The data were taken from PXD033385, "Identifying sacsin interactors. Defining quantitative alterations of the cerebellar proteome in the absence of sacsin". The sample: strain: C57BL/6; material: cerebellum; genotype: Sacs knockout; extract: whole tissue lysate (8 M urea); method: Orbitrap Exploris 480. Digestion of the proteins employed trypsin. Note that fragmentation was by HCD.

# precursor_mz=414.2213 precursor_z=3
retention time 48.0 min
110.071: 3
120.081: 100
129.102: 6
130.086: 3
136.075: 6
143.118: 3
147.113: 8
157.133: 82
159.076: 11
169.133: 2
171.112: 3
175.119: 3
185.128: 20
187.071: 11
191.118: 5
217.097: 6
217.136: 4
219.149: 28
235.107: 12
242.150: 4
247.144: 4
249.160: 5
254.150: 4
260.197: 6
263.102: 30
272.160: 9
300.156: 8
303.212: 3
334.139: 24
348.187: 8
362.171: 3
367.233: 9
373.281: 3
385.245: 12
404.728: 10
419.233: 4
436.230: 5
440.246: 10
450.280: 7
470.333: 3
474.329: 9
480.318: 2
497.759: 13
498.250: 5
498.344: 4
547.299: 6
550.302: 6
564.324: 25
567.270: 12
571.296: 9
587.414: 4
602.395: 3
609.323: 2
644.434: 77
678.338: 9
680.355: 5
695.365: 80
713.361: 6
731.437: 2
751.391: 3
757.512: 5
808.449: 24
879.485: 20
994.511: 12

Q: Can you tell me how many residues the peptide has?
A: 10 amino acid residues.

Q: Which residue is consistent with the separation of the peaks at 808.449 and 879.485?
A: The separation is 71.036, consistent with alanine (A) at residue mass 71.037.

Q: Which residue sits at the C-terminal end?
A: Lysine (K)

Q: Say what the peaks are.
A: 147.113 (y1), 303.212 (y2), 450.280 (y3), 564.324 (y4), 695.365 (y5), 348.187 (y5^2), 808.449 (y6), 404.728 (y6^2), 879.485 (y7), 440.246 (y7^2), 994.511 (y8), 497.759 (y8^2), 571.296 (y9^2), 247.144 (b2), 362.171 (b3), 129.102 (y1-18), 130.086 (y1-17), 547.299 (y4-17), 678.338 (y5-17), 219.149 (a2), 159.076 (int DA-28), 187.071 (int DA), 235.107 (int FD-28), 263.102 (int FD), 300.156 (int DAI), 334.139 (int FDA), 120.081 (F immonium)

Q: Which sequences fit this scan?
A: VFDAIMNFRK [99%]
Another precursor seems to contribute: ALGITLIK/2 at m/z 414.78, with 185.128 (b2), 242.150 (b3), 260.197 (y2), 373.281 (y3), 474.329 (y4), 587.414 (y5), 644.434 (y6), 757.512 (y7)